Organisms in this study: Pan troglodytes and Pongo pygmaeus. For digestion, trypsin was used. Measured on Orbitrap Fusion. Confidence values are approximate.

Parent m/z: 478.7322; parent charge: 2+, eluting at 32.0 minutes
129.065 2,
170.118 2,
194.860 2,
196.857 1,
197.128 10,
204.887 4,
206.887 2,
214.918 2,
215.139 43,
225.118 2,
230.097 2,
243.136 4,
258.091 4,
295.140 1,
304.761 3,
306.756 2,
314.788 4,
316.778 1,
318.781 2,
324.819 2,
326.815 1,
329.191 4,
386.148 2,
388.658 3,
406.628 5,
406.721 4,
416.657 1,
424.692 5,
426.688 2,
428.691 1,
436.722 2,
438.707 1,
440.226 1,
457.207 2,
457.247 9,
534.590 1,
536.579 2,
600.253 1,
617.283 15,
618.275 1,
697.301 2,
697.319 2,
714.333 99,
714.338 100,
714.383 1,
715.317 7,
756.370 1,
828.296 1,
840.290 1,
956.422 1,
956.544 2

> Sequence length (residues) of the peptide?
The peptide is 8 residues long.

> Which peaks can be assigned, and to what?
329.19 → y3 +GPR
457.25 → y4 +Q
617.28 → y5 +C(+57.02)
714.34 → y6 +P
243.14 → b2 +EI
440.23 → y4-17
600.25 → y5-17
697.30 → y6-17
215.14 → a2
230.10 → internal PC(+57.02)-28
258.09 → internal PC(+57.02)
386.15 → internal PC(+57.02)Q

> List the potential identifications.
1. EIPC(+57.02)QGPR: very high

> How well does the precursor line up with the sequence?
Calc. m/z 478.7346, error -4.9 ppm.

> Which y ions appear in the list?
y3, y4, y5 and y6.

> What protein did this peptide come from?
AKAP3 isoform 1 (AKAP3, A0A6D2XEQ1, Pan troglodytes), residues 105 to 112 (shared; other genes: 1).

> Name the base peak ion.
m/z 714.338: y6, the last 6 residues (PCQGPR), charge 1+.